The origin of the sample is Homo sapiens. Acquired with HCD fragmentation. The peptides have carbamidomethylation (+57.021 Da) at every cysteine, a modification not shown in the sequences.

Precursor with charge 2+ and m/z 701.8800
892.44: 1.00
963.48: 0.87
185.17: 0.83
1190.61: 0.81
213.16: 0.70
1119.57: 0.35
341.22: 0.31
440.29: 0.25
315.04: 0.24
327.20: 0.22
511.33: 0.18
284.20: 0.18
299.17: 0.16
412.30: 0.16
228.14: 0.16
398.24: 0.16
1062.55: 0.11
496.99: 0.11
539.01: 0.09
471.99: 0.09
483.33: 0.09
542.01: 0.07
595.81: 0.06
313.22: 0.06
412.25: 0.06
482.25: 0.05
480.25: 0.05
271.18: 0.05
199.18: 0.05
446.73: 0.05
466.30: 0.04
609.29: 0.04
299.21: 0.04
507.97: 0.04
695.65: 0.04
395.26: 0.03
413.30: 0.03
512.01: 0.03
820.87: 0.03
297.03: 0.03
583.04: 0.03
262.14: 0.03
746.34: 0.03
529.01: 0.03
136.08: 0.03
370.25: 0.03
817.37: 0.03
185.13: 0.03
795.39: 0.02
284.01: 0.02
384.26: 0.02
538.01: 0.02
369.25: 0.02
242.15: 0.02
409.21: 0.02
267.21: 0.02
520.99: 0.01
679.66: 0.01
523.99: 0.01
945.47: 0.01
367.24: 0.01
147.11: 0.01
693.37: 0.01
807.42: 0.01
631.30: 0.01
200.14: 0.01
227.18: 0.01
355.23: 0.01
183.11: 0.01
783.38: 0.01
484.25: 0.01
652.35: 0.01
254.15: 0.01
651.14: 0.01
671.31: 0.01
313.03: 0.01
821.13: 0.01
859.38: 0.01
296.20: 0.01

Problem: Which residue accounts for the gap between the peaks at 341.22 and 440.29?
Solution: It works out to 99.07, which fits valine (V) (residue mass 99.07).

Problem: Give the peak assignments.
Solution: 147.11 = y1+ +K, 262.14 = y2+ +D, 409.21 = y3+ +F, 480.25 = y4+ +A, 609.29 = y5+ +E, 795.39 = y7+ +SV, 892.44 = y8+ +P, 446.73 = y8++, 963.48 = y9+ +A, 482.25 = y9++, 1062.55 = y10+ +V, 1119.57 = y11+ +G, 1190.61 = y12+ +A, 595.81 = y12++, 652.35 = y13++ +I, 213.16 = b2+ +VI, 284.20 = b3+ +A, 341.22 = b4+ +G, 440.29 = b5+ +V, 511.33 = b6+ +A, 945.47 = y9-H2O+, 185.17 = a2+, 313.22 = a4+, 483.33 = a6+, 693.37 = p-NH3++, 185.13 = IA internal, 228.14 = AGV internal, 242.15 = IAG internal, 299.17 = AGVA internal

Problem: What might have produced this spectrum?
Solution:
  VIAGVAPSVEAFDK (confidence 90%)